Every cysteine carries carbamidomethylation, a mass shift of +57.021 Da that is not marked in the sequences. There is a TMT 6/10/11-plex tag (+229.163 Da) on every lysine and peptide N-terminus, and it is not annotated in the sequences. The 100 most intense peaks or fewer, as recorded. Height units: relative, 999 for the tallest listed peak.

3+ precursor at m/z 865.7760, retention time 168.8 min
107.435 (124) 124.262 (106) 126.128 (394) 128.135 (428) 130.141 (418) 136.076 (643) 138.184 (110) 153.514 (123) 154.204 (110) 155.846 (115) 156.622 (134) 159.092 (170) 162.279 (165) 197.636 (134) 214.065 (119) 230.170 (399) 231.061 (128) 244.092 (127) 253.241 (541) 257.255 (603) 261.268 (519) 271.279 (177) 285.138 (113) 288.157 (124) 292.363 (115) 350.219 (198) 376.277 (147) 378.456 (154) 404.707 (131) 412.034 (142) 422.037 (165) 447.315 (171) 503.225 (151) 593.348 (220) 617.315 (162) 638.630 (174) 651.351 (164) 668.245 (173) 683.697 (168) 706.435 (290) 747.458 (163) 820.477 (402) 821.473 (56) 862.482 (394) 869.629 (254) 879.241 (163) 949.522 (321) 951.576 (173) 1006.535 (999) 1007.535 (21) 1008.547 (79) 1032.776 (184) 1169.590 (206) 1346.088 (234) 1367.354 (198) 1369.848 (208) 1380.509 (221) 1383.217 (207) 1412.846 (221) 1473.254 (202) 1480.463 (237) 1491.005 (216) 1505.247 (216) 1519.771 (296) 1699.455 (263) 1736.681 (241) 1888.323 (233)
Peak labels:
m/z 376.28: y1 +K
m/z 447.32: y2 +A
m/z 747.46: y5 +QAT
m/z 862.48: y6 +D
m/z 593.35: b3 +IYS
m/z 706.44: b4 +I
m/z 820.48: b5 +N
m/z 949.52: b6 +E
m/z 1006.54: b7 +G
m/z 1169.59: b8 +Y
m/z 136.08: imm. Y
m/z 159.09: imm. W
m/z 230.17: cleaved tag
m/z 126.13: tag reporter
m/z 128.14: tag reporter
m/z 130.14: tag reporter
m/z 821.47: b5 13C
m/z 1007.54: b7 13C
Proposed peptide: IYSINEGYSQYWDQATAK
Certainty: 0.99
Close rivals: nothing close
Calculated mass: 2594.3059 Da | Mass error: +0.1 ppm | Backbone bonds with an ion: 10 of 17 | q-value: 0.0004 | Source protein: fructose-bisphosphatase (MGAL_10B059174, A0A8B6FY69) | Precursor neutral mass: 2594.306 Da | Stretches of unproven order: I1-S3, S9-W12, Q14-T16

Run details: Species: Mytilus galloprovincialis. Conditions of this sample: run type: fraction series; material: gills; mixed conditions: control, solvent control (acetone) and TDCPP 10 µg/L at 7 and 28 days; extract: high pH reversed-phase peptide fraction; fraction: fraction 5. Protease: trypsin. Note that the instrument was LTQ Orbitrap Elite.